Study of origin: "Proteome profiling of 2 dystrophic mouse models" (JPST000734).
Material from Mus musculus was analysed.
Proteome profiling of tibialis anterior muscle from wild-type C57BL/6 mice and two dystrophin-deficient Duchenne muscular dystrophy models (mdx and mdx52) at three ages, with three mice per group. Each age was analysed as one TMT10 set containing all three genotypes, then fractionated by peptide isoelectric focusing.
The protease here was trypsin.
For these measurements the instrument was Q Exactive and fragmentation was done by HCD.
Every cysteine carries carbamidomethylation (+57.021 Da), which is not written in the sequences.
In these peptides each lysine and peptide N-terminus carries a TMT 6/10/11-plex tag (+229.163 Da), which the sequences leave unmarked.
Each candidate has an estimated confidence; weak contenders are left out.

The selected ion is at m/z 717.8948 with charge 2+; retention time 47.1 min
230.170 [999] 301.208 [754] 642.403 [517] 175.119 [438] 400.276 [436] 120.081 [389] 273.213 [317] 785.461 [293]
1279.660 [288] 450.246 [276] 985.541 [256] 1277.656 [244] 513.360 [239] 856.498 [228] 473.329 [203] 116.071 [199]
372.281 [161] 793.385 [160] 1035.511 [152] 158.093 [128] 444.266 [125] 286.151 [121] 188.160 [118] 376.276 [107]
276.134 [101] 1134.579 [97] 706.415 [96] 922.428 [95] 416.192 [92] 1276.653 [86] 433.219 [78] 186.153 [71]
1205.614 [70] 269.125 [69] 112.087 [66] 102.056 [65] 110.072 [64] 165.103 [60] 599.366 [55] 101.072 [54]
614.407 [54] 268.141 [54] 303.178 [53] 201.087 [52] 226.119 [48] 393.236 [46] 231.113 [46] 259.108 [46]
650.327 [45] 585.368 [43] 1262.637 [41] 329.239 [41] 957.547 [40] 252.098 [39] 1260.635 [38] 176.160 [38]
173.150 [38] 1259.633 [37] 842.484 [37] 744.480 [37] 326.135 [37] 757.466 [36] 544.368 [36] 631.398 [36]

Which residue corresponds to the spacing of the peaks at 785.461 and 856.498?
Subtraction gives 71.037, which matches the residue mass of alanine (A) (71.037).

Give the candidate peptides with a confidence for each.
AVLEE[Methyl]AEFQR
How sure: 0.90

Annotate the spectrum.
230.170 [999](tag ion) 301.208 [754](b1) 642.403 [517](b4) 175.119 [438](y1) 400.276 [436](b2) 120.081 [389](immonium F) 273.213 [317](a1) 785.461 [293](b5)
1279.660 [288](none) 450.246 [276](y3) 985.541 [256](b7) 1277.656 [244](none) 513.360 [239](b3) 856.498 [228](b6) 473.329 [203](none) 116.071 [199](none)
372.281 [161](a2) 793.385 [160](y6) 1035.511 [152](y8) 158.093 [128](y1-NH3) 444.266 [125](none) 286.151 [121](y2-NH3) 188.160 [118](none) 376.276 [107](none)
276.134 [101](internal FQ) 1134.579 [97](y9) 706.415 [96](none) 922.428 [95](y7) 416.192 [92](none) 1276.653 [86](none) 433.219 [78](y3-NH3) 186.153 [71](none)
1205.614 [70](none) 269.125 [69](none) 112.087 [66](immonium R-NH3) 102.056 [65](immonium E) 110.072 [64](none) 165.103 [60](none) 599.366 [55](none) 101.072 [54](immonium Q)
614.407 [54](a4) 268.141 [54](none) 303.178 [53](y2) 201.087 [52](internal AE) 226.119 [48](none) 393.236 [46](none) 231.113 [46](none) 259.108 [46](none)
650.327 [45](y5) 585.368 [43](none) 1262.637 [41](none) 329.239 [41](none) 957.547 [40](a7) 252.098 [39](none) 1260.635 [38](none) 176.160 [38](none)
173.150 [38](none) 1259.633 [37](none) 842.484 [37](none) 744.480 [37](none) 326.135 [37](none) 757.466 [36](a5) 544.368 [36](none) 631.398 [36](none)

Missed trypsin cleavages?
No missed cleavages.